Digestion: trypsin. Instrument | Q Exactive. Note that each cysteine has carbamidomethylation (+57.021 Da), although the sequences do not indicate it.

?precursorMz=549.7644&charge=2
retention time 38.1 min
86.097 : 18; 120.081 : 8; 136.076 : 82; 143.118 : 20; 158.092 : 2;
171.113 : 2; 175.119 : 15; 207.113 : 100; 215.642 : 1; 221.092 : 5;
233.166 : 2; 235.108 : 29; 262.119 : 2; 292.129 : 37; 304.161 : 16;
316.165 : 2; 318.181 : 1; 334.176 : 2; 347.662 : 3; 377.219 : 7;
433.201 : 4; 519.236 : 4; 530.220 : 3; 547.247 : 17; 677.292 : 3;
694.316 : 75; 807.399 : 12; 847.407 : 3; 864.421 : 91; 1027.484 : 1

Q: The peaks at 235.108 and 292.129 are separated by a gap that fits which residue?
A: The separation is 57.021, consistent with glycine (G) at residue mass 57.021.

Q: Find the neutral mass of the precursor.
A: The value is 1097.514 Da, the product of (m/z − 1.00728) and 2.

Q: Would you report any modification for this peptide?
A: Nope.

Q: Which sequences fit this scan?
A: AYGIFNEER
Est. probability: 0.99

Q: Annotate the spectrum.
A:
207.113 a(2)
864.421 y(7)
136.076 Imm-Y
694.316 y(5)
292.129 b(3)
235.108 b(2)
143.118 int. GI-CO
86.097 Imm-L/I
547.247 y(4)
304.161 y(2)
175.119 y(1)
807.399 y(6)
120.081 Imm-F
221.092 int. YG
433.201 y(3)
677.292 y(5)-NH3
530.220 y(4)-NH3
347.662 y(5)++
334.176 int. YGI
171.113 int. GI
262.119 int. FN
158.092 y(1)-NH3
1027.484 y(8)
318.181 int. GIF

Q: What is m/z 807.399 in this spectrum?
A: Assignment for m/z 807.399: y(6), i.e. the last 6 residues (IFNEER), charge 1+.